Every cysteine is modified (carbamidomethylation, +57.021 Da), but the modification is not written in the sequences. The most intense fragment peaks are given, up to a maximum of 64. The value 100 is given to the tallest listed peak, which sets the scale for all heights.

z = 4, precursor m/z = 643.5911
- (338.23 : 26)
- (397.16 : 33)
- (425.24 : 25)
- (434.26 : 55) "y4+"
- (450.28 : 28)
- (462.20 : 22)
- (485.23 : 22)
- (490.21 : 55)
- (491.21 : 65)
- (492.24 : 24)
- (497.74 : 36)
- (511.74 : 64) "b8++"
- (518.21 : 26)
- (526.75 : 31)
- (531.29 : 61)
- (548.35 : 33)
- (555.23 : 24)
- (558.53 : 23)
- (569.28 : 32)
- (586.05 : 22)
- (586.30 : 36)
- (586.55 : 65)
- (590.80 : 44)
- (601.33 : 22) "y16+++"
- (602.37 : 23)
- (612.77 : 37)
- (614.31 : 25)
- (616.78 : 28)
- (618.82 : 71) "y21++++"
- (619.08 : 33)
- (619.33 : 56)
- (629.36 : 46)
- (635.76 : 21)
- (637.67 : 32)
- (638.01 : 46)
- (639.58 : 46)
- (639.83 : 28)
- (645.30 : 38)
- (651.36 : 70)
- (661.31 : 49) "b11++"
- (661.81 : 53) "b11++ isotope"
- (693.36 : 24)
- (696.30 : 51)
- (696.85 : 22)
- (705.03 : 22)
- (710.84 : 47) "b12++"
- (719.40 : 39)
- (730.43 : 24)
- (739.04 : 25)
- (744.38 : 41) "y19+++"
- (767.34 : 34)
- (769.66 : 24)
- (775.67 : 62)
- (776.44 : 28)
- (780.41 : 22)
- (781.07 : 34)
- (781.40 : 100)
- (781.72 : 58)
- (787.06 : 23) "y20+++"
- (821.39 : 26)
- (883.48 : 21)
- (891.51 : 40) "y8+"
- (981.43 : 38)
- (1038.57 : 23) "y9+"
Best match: VIQHEYDHIEGVLFTDKISSLK
Confidence: highly likely
Modified residues: none
Chemical formula: C117H183N29O36
Precursor mass error: -1.1 ppm
Intensity explained: 20%
Bonds covered: 10 of 21
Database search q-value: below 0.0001
Precursor neutral mass: 2570.335 Da

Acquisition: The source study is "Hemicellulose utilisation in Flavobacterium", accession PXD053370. The material is from Flavobacterium sp. F52. Conditions of this sample: material: whole cells; medium: minimal A medium with glucose. The peptides come from proteins digested with trypsin. Spectrometer: Orbitrap Fusion.